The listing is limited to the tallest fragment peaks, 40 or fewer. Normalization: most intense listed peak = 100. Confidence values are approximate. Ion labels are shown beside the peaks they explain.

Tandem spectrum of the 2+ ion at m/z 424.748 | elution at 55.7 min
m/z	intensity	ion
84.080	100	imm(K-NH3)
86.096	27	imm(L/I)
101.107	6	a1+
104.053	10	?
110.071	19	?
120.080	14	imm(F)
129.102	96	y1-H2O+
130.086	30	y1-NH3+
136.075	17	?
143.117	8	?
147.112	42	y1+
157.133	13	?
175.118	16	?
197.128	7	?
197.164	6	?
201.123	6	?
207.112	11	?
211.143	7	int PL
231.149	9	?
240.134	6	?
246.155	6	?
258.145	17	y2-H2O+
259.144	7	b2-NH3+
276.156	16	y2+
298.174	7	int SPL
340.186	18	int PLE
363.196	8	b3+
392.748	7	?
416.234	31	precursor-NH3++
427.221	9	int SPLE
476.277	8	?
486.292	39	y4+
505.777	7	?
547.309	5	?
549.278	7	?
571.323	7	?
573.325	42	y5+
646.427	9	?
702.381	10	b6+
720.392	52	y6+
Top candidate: KFSPLEK 99%
Modified residues: none; Molecular formula: C40H65N9O11; Theoretical neutral mass: 847.4804 Da; Bond coverage: 5 of 6; Measured neutral mass: 847.481 Da

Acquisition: Recorded for this sample: organism: Saccharomyces cerevisiae. The peptides result from digestion with trypsin. Precursor fragmentation: HCD.